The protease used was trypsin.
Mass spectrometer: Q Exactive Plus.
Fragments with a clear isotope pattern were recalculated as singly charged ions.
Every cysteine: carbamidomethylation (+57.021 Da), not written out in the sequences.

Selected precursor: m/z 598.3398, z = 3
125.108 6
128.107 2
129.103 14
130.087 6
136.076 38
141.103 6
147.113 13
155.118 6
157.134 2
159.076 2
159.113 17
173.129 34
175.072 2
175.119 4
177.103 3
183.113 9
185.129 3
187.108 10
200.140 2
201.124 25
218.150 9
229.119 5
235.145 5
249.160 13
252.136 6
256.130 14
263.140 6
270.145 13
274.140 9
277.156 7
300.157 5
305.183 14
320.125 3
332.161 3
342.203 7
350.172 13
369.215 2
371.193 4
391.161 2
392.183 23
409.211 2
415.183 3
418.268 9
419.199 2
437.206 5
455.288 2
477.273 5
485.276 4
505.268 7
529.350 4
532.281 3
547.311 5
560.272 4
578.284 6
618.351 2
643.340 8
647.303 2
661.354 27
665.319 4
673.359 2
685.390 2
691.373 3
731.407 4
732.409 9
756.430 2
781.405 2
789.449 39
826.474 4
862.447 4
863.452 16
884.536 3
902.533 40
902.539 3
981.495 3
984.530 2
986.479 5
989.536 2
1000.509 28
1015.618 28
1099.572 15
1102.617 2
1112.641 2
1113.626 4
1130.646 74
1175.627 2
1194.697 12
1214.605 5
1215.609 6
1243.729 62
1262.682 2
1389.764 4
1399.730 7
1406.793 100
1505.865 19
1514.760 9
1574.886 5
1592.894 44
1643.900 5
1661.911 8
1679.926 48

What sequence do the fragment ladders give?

The neutral mass is 1791.998 Da for the 3+ precursor at m/z 598.3398.

y ladder as read from the C-terminus, with water plus a proton (19.018) as the base:
y1 147.113: +128.095 = K
y2 218.150: +71.037 = A
y3 305.183: +87.033 = S
y4 418.268: +113.085 = L/I
y5 547.311: +129.043 = E
y6 661.354: +114.043 = N
y7 789.449: +128.095 = K
y8 902.533: +113.084 = L/I
y9 1015.618: +113.085 = L/I
y10 1130.646: +115.028 = D
y11 1243.729: +113.083 = L/I
y12 1406.793: +163.064 = Y
y13 1505.865: +99.072 = V
y14 1592.894: +87.029 = S
y15 1679.926: +87.032 = S
The gap from the last y ion to the whole peptide (MH+) is 113.08, which corresponds to L/I

The spectrum is assigned to LSSVYLDILKNELSAK, calculated mass 1791.998 Da. These steps cannot tell L from I.

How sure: 99%
Ions assigned:
| m/z | ion |
|---|---|
| 129.103 | y1-H2O |
| 130.087 | y1-NH3 |
| 136.076 | imm Y |
| 147.113 | y1 |
| 159.076 | internal-SA |
| 159.113 | internal-SV-CO |
| 173.129 | a2 |
| 175.072 | internal-SS |
| 183.113 | b2-H2O |
| 187.108 | internal-SV |
| 200.140 | y2-H2O |
| 201.124 | b2 |
| 218.150 | y2 |
| 229.119 | internal-LD |
| 235.145 | internal-VY-CO |
| 249.160 | internal-YL-CO |
| 256.130 | internal-SSV-H2O |
| 263.140 | internal-VY |
| 270.145 | b3-H2O |
| 274.140 | internal-SSV |
| 277.156 | internal-YL |
| 305.183 | y3 |
| 332.161 | internal-SVY-H2O |
| 342.203 | internal-LDI |
| 350.172 | internal-SVY |
| 369.215 | b4-H2O |
| 392.183 | internal-YLD |
| 418.268 | y4 |
| 437.206 | internal-SSVY |
| 455.288 | internal-LDIL |
| 485.276 | internal-LKNE |
| 505.268 | internal-YLDI |
| 532.281 | b5-H2O |
| 547.311 | y5 |
| 643.340 | y6-H2O |
| 661.354 | y6 |
| 789.449 | y7 |
| 902.533 | y8 |
| 1015.618 | y9 |
| 1112.641 | y10-H2O |
| 1113.626 | y10-NH3 |
| 1130.646 | y10 |
| 1243.729 | y11 |
| 1389.764 | y12-NH3 |
| 1406.793 | y12 |
| 1505.865 | y13 |
| 1574.886 | y14-H2O |
| 1592.894 | y14 |
| 1661.911 | y15-H2O |
| 1679.926 | y15 |